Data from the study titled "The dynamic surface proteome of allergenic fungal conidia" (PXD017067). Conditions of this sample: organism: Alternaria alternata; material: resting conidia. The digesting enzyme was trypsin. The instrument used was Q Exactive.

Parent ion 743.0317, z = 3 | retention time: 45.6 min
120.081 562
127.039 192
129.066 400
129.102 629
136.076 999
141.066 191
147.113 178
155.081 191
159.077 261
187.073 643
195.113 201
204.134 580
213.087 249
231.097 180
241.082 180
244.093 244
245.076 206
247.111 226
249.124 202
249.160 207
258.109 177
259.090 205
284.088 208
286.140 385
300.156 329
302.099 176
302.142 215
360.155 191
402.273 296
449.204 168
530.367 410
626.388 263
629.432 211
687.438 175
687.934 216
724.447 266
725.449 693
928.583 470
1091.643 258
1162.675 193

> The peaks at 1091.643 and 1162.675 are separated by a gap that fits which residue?
The observed gap, 71.032, agrees with the residue mass of alanine (A), 71.037.

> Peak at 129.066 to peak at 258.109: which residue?
The two peaks differ by 129.043; this matches glutamate (E), residue mass 129.043.

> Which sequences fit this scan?
AGEGDEEFTEAYGELVKVVGK, 0.99

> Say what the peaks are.
Imm-F = 120.081; b2 = 129.066; y1-H2O = 129.102; Imm-Y = 136.076; y1 = 147.113; y2 = 204.134; internal GEG = 244.093; b3 = 258.109; internal EGD-H2O = 284.088; internal GEL = 300.156; internal EGD = 302.099; y4 = 402.273; internal FTEA = 449.204; y5 = 530.367; y6 = 629.432; y9 = 928.583; y10 = 1091.643; y11 = 1162.675

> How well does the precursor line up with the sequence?
theoretical_mz=743.0303; error=+1.8 ppm.

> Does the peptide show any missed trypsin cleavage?
Missed after K17; count 1.